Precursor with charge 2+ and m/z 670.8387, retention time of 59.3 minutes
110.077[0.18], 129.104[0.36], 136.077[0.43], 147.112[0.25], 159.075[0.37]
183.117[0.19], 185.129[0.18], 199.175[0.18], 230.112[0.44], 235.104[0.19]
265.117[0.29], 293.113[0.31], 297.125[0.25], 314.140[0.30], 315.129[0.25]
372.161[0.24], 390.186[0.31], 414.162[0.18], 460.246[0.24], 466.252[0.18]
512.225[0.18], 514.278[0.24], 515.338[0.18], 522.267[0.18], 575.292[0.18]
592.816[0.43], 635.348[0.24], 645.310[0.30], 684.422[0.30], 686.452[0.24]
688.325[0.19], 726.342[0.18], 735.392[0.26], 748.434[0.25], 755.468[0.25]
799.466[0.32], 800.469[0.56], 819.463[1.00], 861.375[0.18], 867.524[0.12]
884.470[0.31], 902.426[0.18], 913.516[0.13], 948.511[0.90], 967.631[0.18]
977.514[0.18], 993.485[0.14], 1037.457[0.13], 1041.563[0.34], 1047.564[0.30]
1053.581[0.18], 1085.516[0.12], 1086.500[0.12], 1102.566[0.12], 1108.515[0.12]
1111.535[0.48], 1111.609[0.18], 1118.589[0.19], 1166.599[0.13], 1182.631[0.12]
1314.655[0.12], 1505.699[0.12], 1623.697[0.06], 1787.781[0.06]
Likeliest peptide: SAAYEALM(ox)EIVK (0.99)
Mods: oxidation on M8
Formula: C59H97N13O20S
Calculated monoisotopic mass: 1339.6694 Da
Precursor error: -4.8 ppm
Bonds covered: 7 of 11
Precursor neutral mass: 1339.663 Da
Order not fixed by the main ion series: S1-A2, M8-V11
Annotated peaks: 147.11 is y1, 635.35 is y5, 748.43 is y6, 819.46 is y7, 948.51 is y8, 1182.63 is y10, 159.08 is b2, 230.11 is b3, 129.10 is y1-H2O, 755.47 is y7-CH4SO, 466.25 is y8-NH3(2+), 688.33 is b7-H2O, 136.08 is Y immonium

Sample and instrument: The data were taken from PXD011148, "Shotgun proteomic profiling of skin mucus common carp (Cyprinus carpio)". Sample organism: Cyprinus carpio. Experimental condition: material: skin mucus; treatment: Ichthyophthirius multifiliis exposure by cohabitation; time: 1 day post-exposure; group: exposed 1 day. Protein digestion was performed with trypsin. Spectrometer: TripleTOF 5600.